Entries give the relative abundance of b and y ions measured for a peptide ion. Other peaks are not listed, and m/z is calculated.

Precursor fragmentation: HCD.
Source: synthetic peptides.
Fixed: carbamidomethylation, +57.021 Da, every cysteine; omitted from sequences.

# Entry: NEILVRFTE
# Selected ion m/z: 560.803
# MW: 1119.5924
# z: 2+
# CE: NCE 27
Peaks
148.060, 62 "y(1)"
244.093, 726 "b(2)"
249.108, 50 "y(2)"
357.177, 429 "b(3)"
363.219, 17 "b(6)^2+"
382.719, 23 "y(6)^2+"
396.177, 20 "y(3)"
436.753, 4 "b(7)^2+"
439.261, 30 "y(7)^2+"
470.261, 75 "b(4)"
487.277, 13 "b(8)^2+"
503.782, 4 "y(8)^2+"
552.278, 253 "y(4)"
569.329, 13 "b(5)"
651.346, 472 "y(5)"
725.430, 52 "b(6)"
764.430, 999 "y(6)"
872.499, 40 "b(7)"
877.514, 768 "y(7)"
973.547, 34 "b(8)"
1006.557, 18 "y(8)"

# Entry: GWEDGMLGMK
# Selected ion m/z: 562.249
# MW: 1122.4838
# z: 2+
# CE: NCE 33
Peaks
147.113, 113 "y(1)"
244.108, 958 "b(2)"
278.153, 72 "y(2)"
335.175, 325 "y(3)"
373.151, 34 "b(3)"
448.259, 193 "y(4)"
488.178, 7 "b(4)"
533.738, 7 "y(9)^2+"
579.299, 43 "y(5)"
636.321, 310 "y(6)"
751.348, 527 "y(7)"
846.345, 5 "b(8)"
880.390, 999 "y(8)"

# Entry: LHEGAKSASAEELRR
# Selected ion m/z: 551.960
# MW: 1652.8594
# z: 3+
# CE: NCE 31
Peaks
175.119, 146 "y(1)"
222.656, 29 "y(3)^2+"
251.150, 366 "b(2)"
287.177, 35 "y(4)^2+"
380.193, 90 "b(3)"
466.251, 26 "y(8)^2+"
508.251, 26 "b(5)"
509.767, 41 "y(9)^2+"
573.815, 30 "y(10)^2+"
637.844, 415 "y(12)^2+"
702.365, 999 "y(13)^2+"
770.895, 34 "y(14)^2+"
773.426, 25 "y(6)"

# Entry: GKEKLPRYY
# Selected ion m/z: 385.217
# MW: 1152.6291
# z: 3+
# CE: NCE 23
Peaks
182.081, 32 "y(1)"
186.124, 75 "b(2)"
222.134, 13 "b(4)^2+"
278.676, 300 "b(5)^2+"
299.653, 219 "y(4)^2+"
315.166, 48 "b(3)"
327.203, 7 "b(6)^2+"
345.145, 8 "y(2)"
356.195, 42 "y(5)^2+"
405.253, 28 "b(7)^2+"
420.242, 34 "y(6)^2+"
443.261, 135 "b(4)"
484.764, 271 "y(7)^2+"
486.785, 38 "b(8)^2+"
501.246, 41 "y(3)"
548.811, 18 "y(8)^2+"
556.345, 41 "b(5)"
598.298, 999 "y(4)"
711.382, 97 "y(5)"